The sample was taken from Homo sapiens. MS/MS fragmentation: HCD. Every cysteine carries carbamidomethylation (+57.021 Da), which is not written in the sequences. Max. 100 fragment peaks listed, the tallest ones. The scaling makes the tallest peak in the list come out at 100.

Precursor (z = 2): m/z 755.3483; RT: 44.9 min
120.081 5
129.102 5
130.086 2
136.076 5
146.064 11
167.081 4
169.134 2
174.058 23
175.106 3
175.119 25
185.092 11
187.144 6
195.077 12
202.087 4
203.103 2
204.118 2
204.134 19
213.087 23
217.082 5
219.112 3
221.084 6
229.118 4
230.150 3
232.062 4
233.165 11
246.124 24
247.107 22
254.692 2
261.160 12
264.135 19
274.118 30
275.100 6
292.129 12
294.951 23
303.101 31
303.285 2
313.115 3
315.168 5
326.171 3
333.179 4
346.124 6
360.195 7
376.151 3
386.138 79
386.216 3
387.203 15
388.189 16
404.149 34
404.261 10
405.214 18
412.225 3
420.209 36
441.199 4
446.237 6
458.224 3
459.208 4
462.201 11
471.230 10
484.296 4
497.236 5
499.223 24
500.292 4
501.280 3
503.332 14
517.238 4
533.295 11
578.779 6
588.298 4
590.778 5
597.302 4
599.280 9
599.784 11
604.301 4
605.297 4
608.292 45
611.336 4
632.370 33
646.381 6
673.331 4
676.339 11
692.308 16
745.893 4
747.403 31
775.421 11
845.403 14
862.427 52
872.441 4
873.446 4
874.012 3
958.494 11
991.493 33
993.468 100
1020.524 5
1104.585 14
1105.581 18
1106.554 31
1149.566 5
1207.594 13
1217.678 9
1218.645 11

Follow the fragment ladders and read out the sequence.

The uncharged mass of the precursor at m/z 755.3483 (2+) is 1508.682 Da.

With water plus a proton (19.018) as the starting point, the y ladder from the C-terminus reads:
y1 175.119: +156.101 = R
y3 404.261: +229.142 = a gap that may be K + T (this step gives no order)
y4 503.332: +99.071 = V
y5 632.370: +129.038 = E
y6 747.403: +115.033 = D
y7 862.427: +115.024 = D
y8 993.468: +131.041 = M
y9 1106.554: +113.086 = L/I
y10 1207.594: +101.040 = T
Gap from the last y ion to MH+: 302.10 = a stretch of undetermined residues

b series (read from the N-terminus; start 1.007, a proton):
b1 174.058: +173.051 = M with the terminal +42.01
b2 303.101: +129.043 = E
b3 404.149: +101.048 = T
b4 517.238: +113.089 = L/I

Together the steps give (ac)-METLMDDEV<gap 229.142>R, with each open stretch written as its mass. Leu and Ile weigh the same, so both are written L.

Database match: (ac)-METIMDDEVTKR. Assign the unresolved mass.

TK accounts for the 229.142 gap (calc. 229.143).
The whole peptide comes to 1508.685 Da, against 1508.682 measured.

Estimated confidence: secure
Fragment annotation: 175.119 is y1, 404.261 is y3, 503.332 is y4, 632.370 is y5, 747.403 is y6, 862.427 is y7, 993.468 is y8, 497.236 is y8^2+, 1106.554 is y9, 1207.594 is y10, 604.301 is y10^2+, 174.058 is b1, 303.101 is b2, 404.149 is b3, 517.238 is b4, 845.403 is y7-17, 386.138 is b3-18, 499.223 is b4-18, 146.064 is a1, 376.151 is a3, 229.118 is int(EV), 230.150 is int(TK)